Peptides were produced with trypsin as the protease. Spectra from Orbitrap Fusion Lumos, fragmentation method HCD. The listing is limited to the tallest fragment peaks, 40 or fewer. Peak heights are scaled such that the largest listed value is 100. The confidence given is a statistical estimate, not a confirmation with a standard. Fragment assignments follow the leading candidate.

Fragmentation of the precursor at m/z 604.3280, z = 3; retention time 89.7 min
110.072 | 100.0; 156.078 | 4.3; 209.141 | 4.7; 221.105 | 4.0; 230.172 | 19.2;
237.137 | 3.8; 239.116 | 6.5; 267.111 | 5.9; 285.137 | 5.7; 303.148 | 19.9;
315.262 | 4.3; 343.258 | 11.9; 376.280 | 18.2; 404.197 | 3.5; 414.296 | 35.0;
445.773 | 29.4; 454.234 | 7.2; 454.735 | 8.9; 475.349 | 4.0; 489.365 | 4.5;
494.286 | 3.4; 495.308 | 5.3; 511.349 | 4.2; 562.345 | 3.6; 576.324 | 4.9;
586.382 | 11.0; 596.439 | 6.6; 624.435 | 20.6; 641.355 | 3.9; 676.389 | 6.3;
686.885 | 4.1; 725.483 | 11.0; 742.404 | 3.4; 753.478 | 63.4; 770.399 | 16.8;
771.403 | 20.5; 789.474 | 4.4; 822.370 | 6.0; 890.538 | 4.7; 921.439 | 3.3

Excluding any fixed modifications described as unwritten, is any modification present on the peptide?
Modified: yes (a TMT 6/10/11-plex tag on the N-terminus).

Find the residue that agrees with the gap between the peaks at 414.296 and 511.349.
The match is proline (P): gap 97.053, residue mass 97.053.

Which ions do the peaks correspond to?
303.148 y2
404.197 y3
822.370 y7
921.439 y8
343.258 b1
414.296 b2
511.349 b3
624.435 b4
753.478 b5
890.538 b6
445.773 b6++
495.308 b7++
285.137 y2-H2O
315.262 a1
596.439 a4
725.483 a5
209.141 internal HV-CO
221.105 internal TH-H2O
237.137 internal HV
239.116 internal TH
267.111 internal EH
110.072 immonium H
230.172 whole tag

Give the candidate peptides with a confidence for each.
{"[TMT6plex]-LAPLEHVTDTTTHF": "near certain, 99%"}

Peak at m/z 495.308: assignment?
That peak, m/z 495.308, is b7++: the first 7 residues (LAPLEHV), charge 2+.

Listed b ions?
b1, b2, b3, b4, b5, b6 and b7.

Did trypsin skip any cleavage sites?
There are none.